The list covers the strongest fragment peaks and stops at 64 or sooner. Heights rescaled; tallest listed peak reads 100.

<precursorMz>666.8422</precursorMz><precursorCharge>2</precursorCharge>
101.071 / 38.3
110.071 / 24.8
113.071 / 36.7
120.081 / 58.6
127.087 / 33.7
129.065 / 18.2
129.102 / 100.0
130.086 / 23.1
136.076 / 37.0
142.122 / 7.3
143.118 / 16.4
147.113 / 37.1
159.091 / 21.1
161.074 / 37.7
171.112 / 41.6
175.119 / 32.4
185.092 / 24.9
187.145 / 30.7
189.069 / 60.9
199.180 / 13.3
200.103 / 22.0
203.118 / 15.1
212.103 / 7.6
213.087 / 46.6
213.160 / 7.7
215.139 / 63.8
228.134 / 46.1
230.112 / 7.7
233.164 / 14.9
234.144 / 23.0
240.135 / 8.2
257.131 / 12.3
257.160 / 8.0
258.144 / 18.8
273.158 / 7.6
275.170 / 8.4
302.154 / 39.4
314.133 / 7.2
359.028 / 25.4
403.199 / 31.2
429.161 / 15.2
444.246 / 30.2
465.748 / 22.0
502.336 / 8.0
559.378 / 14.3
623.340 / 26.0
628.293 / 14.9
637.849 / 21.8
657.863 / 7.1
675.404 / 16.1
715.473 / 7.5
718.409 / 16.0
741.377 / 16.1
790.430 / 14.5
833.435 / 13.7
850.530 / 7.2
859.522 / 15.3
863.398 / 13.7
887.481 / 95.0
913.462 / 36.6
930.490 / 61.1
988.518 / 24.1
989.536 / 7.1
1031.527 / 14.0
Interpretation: GMITPDTDAK[Carbamyl]LK, fairly high, 90%
Precursor error: -4.2 ppm
Bonds covered: 7 of 11
Protein match: ATP synthase alpha subunit C-terminal domain-containing protein (DPMN_112918, A0A9D4KHR7)
Position in protein: 52-63
Protein's organism: Dreissena polymorpha
Observed mass: 1331.670 Da
Peak identities:
ion	m/z
y1-H2O	129.102
y1-NH3	130.086
y1	147.113
a2	161.074
b2	189.069
b3	302.154
int. TPD	314.133
b4	403.199
int. PDTD	429.161
y8 2+	465.748
y4	502.336
y6	718.409
y7	833.435
y8-NH3	913.462
y8	930.490

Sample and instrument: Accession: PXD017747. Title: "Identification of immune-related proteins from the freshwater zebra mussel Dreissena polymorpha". Organism(s): Dreissena polymorpha. Digest: trypsin. Spectra were acquired on Q Exactive HF.